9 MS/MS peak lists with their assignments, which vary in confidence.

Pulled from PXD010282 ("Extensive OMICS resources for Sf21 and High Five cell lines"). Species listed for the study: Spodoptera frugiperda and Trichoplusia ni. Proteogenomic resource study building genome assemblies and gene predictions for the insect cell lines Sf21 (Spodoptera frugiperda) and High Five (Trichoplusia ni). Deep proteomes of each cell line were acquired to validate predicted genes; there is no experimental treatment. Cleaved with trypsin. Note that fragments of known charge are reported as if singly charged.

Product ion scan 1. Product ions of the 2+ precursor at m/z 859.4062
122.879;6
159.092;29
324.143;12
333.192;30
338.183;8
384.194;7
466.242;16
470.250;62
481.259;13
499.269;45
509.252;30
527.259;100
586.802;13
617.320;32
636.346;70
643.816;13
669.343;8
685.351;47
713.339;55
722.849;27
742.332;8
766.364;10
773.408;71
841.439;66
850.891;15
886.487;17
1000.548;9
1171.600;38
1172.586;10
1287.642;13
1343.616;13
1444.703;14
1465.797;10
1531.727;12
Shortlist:
#1 WSTGN(deam)GNNLHGIQYR | 90%
Matched peaks:
122.879;6 = none
159.092;29 = Imm-W
324.143;12 = none
333.192;30 = none
338.183;8 = y2
384.194;7 = none
466.242;16 = y3
470.250;62 = none
481.259;13 = none
499.269;45 = none
509.252;30 = none
527.259;100 = none
586.802;13 = none
617.320;32 = none
636.346;70 = y5
643.816;13 = y11^2
669.343;8 = none
685.351;47 = none
713.339;55 = none
722.849;27 = y13^2
742.332;8 = none
766.364;10 = y14^2
773.408;71 = y6
841.439;66 = none
850.891;15 = precursor-17^2
886.487;17 = y7
1000.548;9 = y8
1171.600;38 = y10
1172.586;10 = none
1287.642;13 = none
1343.616;13 = none
1444.703;14 = y13
1465.797;10 = none
1531.727;12 = y14

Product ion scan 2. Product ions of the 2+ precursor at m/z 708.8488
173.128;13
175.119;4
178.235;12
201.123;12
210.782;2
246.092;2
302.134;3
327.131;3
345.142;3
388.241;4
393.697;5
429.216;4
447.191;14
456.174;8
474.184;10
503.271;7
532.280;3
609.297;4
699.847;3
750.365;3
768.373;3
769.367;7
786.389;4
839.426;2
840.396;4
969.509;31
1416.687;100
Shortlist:
#1 SLMDIAPADN(deam)GRR | 99%
Matched peaks:
173.128;13 = a2
175.119;4 = y1
178.235;12 = none
201.123;12 = b2
210.782;2 = none
246.092;2 = none
302.134;3 = none
327.131;3 = none
345.142;3 = none
388.241;4 = y3
393.697;5 = y7^2
429.216;4 = y8^2
447.191;14 = b4
456.174;8 = internal PADN(deam)G
474.184;10 = none
503.271;7 = y4
532.280;3 = none
609.297;4 = none
699.847;3 = precursor-18^2
750.365;3 = none
768.373;3 = y7-18
769.367;7 = y7-17
786.389;4 = y7
839.426;2 = y8-18
840.396;4 = y8-17
969.509;31 = none
1416.687;100 = precursor

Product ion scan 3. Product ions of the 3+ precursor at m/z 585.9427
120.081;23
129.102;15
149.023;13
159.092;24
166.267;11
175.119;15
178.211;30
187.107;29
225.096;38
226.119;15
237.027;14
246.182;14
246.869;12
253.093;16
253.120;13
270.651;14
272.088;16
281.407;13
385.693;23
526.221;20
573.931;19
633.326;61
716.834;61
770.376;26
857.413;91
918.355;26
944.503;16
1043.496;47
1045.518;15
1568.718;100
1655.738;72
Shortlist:
#1 VSHDSSVWSHDETIR isolated at M+1 | 99%
Matched peaks:
120.081;23 = none
129.102;15 = none
149.023;13 = none
159.092;24 = Imm-W
166.267;11 = none
175.119;15 = y1
178.211;30 = none
187.107;29 = b2
225.096;38 = internal SH
226.119;15 = none
237.027;14 = none
246.182;14 = none
246.869;12 = none
253.093;16 = internal HD
253.120;13 = none
270.651;14 = none
272.088;16 = none
281.407;13 = none
385.693;23 = y6^2
526.221;20 = b5
573.931;19 = none
633.326;61 = y5
716.834;61 = none
770.376;26 = y6
857.413;91 = y7
918.355;26 = none
944.503;16 = none
1043.496;47 = y8
1045.518;15 = none
1568.718;100 = y13
1655.738;72 = y14

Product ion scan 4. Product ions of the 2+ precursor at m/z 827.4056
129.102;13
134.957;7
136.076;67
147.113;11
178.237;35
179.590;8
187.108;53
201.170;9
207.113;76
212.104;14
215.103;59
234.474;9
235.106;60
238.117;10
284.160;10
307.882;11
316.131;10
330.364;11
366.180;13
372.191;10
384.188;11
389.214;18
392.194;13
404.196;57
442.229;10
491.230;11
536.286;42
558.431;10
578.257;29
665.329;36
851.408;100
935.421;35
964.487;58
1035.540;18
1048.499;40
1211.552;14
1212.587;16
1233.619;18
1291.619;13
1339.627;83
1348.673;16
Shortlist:
#1 DVVGAYLDLESSPC(cam)K isolated at M+1 | 90%
Matched peaks:
129.102;13 = y1-18
134.957;7 = none
136.076;67 = Imm-Y
147.113;11 = y1
178.237;35 = none
179.590;8 = none
187.108;53 = a2
201.170;9 = none
207.113;76 = internal AY-28
212.104;14 = none
215.103;59 = b2
234.474;9 = none
235.106;60 = internal AY
238.117;10 = none
284.160;10 = none
307.882;11 = none
316.131;10 = none
330.364;11 = none
366.180;13 = none
372.191;10 = none
384.188;11 = none
389.214;18 = none
392.194;13 = none
404.196;57 = y3
442.229;10 = b5
491.230;11 = y4
536.286;42 = none
558.431;10 = none
578.257;29 = y5
665.329;36 = none
851.408;100 = none
935.421;35 = y8
964.487;58 = none
1035.540;18 = none
1048.499;40 = y9
1211.552;14 = y10
1212.587;16 = none
1233.619;18 = none
1291.619;13 = none
1339.627;83 = y12
1348.673;16 = none

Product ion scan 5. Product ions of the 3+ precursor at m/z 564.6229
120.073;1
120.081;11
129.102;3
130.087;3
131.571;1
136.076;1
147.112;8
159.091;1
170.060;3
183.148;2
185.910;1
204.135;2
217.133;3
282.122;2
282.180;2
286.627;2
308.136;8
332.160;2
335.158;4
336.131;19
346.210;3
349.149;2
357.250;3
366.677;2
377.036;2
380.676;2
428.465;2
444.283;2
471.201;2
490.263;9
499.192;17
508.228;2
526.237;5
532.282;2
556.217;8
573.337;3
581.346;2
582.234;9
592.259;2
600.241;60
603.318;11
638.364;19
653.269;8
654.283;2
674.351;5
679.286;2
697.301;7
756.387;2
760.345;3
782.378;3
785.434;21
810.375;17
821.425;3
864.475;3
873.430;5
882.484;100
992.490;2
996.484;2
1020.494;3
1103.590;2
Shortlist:
#1 TN(-nh3)HYTPLPFGHSPLK | 70%
Matched peaks:
120.073;1 = none
120.081;11 = Imm-F
129.102;3 = y1-18
130.087;3 = y1-17
131.571;1 = none
136.076;1 = Imm-Y
147.112;8 = y1
159.091;1 = none
170.060;3 = none
183.148;2 = none
185.910;1 = none
204.135;2 = none
217.133;3 = none
282.122;2 = internal GHS
282.180;2 = none
286.627;2 = none
308.136;8 = a3
332.160;2 = none
335.158;4 = none
336.131;19 = b3
346.210;3 = none
349.149;2 = b6^2
357.250;3 = y3
366.677;2 = none
377.036;2 = none
380.676;2 = none
428.465;2 = none
444.283;2 = y4
471.201;2 = a4
490.263;9 = none
499.192;17 = b4
508.228;2 = none
526.237;5 = none
532.282;2 = none
556.217;8 = none
573.337;3 = none
581.346;2 = y5
582.234;9 = b5-18
592.259;2 = none
600.241;60 = b5
603.318;11 = none
638.364;19 = y6
653.269;8 = none
654.283;2 = none
674.351;5 = none
679.286;2 = b6-18
697.301;7 = b6
756.387;2 = none
760.345;3 = none
782.378;3 = none
785.434;21 = y7
810.375;17 = b7
821.425;3 = none
864.475;3 = y8-18
873.430;5 = none
882.484;100 = y8
992.490;2 = none
996.484;2 = none
1020.494;3 = none
1103.590;2 = none

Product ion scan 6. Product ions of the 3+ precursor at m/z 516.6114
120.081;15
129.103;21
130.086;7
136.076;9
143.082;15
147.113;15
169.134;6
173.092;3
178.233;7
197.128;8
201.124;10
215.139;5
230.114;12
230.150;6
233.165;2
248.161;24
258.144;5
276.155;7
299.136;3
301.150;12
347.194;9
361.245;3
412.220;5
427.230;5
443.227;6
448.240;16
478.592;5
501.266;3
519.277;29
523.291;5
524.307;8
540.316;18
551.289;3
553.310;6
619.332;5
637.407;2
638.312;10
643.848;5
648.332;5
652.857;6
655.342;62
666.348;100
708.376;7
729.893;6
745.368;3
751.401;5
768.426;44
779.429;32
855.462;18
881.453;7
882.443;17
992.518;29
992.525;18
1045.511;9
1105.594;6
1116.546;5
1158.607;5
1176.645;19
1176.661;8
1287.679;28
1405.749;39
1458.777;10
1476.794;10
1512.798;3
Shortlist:
#1 AATQALHW(diox)LYITK | 90%
Matched peaks:
120.081;15 = none
129.103;21 = y1-18
130.086;7 = y1-17
136.076;9 = Imm-Y
143.082;15 = b2
147.113;15 = y1
169.134;6 = none
173.092;3 = none
178.233;7 = none
197.128;8 = none
201.124;10 = none
215.139;5 = none
230.114;12 = none
230.150;6 = y2-18
233.165;2 = none
248.161;24 = y2
258.144;5 = none
276.155;7 = none
299.136;3 = none
301.150;12 = internal ATQ
347.194;9 = b7^2
361.245;3 = y3
412.220;5 = none
427.230;5 = none
443.227;6 = b5
448.240;16 = none
478.592;5 = none
501.266;3 = none
519.277;29 = none
523.291;5 = none
524.307;8 = y4
540.316;18 = none
551.289;3 = none
553.310;6 = y8^2
619.332;5 = none
637.407;2 = none
638.312;10 = none
643.848;5 = y10-18^2
648.332;5 = none
652.857;6 = y10^2
655.342;62 = none
666.348;100 = none
708.376;7 = none
729.893;6 = y12-18^2
745.368;3 = none
751.401;5 = none
768.426;44 = none
779.429;32 = none
855.462;18 = y6
881.453;7 = none
882.443;17 = none
992.518;29 = y7
992.525;18 = none
1045.511;9 = none
1105.594;6 = y8
1116.546;5 = none
1158.607;5 = none
1176.645;19 = y9
1176.661;8 = none
1287.679;28 = y10-17
1405.749;39 = y11
1458.777;10 = y12-18
1476.794;10 = y12
1512.798;3 = none

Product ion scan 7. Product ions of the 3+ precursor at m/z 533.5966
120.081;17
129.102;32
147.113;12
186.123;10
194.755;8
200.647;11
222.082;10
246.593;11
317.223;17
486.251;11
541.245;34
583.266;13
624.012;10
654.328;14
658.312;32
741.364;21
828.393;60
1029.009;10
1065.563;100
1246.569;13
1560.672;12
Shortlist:
#1 KEDIN(deam)GISSLC(cam)FSK | 90%
Matched peaks:
120.081;17 = Imm-F
129.102;32 = y1-18
147.113;12 = y1
186.123;10 = none
194.755;8 = none
200.647;11 = none
222.082;10 = none
246.593;11 = none
317.223;17 = none
486.251;11 = b4
541.245;34 = y4
583.266;13 = b5-18
624.012;10 = none
654.328;14 = y5
658.312;32 = b6
741.364;21 = y6
828.393;60 = y7
1029.009;10 = none
1065.563;100 = none
1246.569;13 = none
1560.672;12 = none

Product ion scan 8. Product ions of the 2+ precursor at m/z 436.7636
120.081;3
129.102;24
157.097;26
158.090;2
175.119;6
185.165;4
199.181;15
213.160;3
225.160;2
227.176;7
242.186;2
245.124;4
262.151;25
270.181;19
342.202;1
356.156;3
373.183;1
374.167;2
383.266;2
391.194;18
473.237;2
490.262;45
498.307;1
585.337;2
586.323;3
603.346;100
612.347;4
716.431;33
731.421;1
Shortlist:
#1 (carb)-LILVESR | 85%
Matched peaks:
120.081;3 = none
129.102;24 = a1
157.097;26 = b1
158.090;2 = y1-17
175.119;6 = y1
185.165;4 = internal LV-28
199.181;15 = internal IL-28
213.160;3 = internal LV
225.160;2 = none
227.176;7 = internal IL
242.186;2 = a2
245.124;4 = y2-17
262.151;25 = y2
270.181;19 = b2
342.202;1 = internal LVE
356.156;3 = none
373.183;1 = y3-18
374.167;2 = y3-17
383.266;2 = b3
391.194;18 = y3
473.237;2 = y4-17
490.262;45 = y4
498.307;1 = none
585.337;2 = y5-18
586.323;3 = y5-17
603.346;100 = y5
612.347;4 = none
716.431;33 = y6
731.421;1 = none

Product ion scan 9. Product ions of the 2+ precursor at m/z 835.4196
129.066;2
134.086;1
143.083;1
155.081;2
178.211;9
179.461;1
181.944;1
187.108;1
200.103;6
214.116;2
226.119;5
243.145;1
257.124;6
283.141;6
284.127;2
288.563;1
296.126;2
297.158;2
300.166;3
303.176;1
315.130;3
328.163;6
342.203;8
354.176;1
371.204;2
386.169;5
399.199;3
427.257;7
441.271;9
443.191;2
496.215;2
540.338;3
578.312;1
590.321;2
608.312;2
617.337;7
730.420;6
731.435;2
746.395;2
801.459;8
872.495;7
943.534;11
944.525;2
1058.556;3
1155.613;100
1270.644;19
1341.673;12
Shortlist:
#1 GAAGAADPDAAALAAATGAR isolated at M+1 | 99%
Matched peaks:
129.066;2 = b2
134.086;1 = none
143.083;1 = internal AA
155.081;2 = none
178.211;9 = none
179.461;1 = none
181.944;1 = none
187.108;1 = none
200.103;6 = b3
214.116;2 = internal AAA
226.119;5 = none
243.145;1 = none
257.124;6 = b4
283.141;6 = none
284.127;2 = internal ADP
288.563;1 = none
296.126;2 = none
297.158;2 = none
300.166;3 = a5
303.176;1 = y3
315.130;3 = internal GAAD
328.163;6 = b5
342.203;8 = none
354.176;1 = none
371.204;2 = a6
386.169;5 = none
399.199;3 = b6
427.257;7 = none
441.271;9 = none
443.191;2 = none
496.215;2 = b7-18
540.338;3 = none
578.312;1 = y13^2
590.321;2 = none
608.312;2 = none
617.337;7 = y7
730.420;6 = y8
731.435;2 = none
746.395;2 = none
801.459;8 = y9
872.495;7 = y10
943.534;11 = y11
944.525;2 = none
1058.556;3 = y12
1155.613;100 = y13
1270.644;19 = y14
1341.673;12 = y15